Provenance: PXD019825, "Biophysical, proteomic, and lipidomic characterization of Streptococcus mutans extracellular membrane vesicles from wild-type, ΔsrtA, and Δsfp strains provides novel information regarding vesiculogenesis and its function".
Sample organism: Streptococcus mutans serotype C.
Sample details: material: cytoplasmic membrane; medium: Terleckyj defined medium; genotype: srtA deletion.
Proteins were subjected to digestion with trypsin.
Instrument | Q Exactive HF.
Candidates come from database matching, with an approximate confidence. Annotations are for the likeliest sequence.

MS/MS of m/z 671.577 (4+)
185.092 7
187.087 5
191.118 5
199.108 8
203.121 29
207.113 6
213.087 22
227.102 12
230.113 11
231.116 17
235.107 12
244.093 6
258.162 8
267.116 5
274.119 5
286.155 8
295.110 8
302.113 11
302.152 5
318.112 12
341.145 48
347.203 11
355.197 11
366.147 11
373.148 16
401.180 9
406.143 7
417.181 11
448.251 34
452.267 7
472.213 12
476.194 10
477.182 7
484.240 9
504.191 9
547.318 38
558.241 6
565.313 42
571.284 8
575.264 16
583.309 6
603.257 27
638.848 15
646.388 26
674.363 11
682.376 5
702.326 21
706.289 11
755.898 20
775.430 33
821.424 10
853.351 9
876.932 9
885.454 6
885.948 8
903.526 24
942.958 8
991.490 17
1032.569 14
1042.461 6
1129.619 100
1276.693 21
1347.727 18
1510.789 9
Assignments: y3+ 347.203 | y4+ 448.251 | y5+ 547.318 | y6+ 646.388 | y7+ 775.430 | y8+ 903.526 | y8++ 452.267 | y9+ 1032.569 | y10+ 1129.619 | y10++ 565.313 | y11+ 1276.693 | y11++ 638.848 | y12+ 1347.727 | y12++ 674.363 | y13+ 1510.789 | y13++ 755.898 | y14++ 821.424 | y15++ 885.454 | y16++ 942.958 | y17++ 991.490 | b2+ 231.116 | b3+ 302.152 | b4+ 417.181 | b5+ 603.257 | b6+ 702.326 | b9+ 1042.461 | y15-NH3++ 876.932 | a2+ 203.121 | a5+ 575.264 | internal PD-CO 185.092 | internal PE-CO 199.108 | internal YA-CO 207.113 | internal PD 213.087 | internal PE 227.102 | internal YA 235.107 | internal DQ 244.093 | internal WV-CO 258.162 | internal MY-CO 267.116 | internal DW-CO 274.119 | internal WV 286.155 | internal MY 295.110 | internal DW 302.113 | internal MAD 318.112 | internal PDQ 341.145 | internal PEK 355.197 | internal MYA 366.147 | internal ADW 373.148 | internal DWV 401.180 | internal PEKE 484.240 | internal MADW 504.191 | internal PEKEV 583.309 | internal PEKEVV 682.376 | internal PDQMYA 706.289 | y15++ M+1 885.948
ID: VMADWVPDQMYAFPEKEVVTATR (confidence 0.99)
Molecular formula: C121H183N29O36S2
Calculated mass: 2682.2822 Da
Bond coverage: 19 of 22
Neutral mass: 2682.279 Da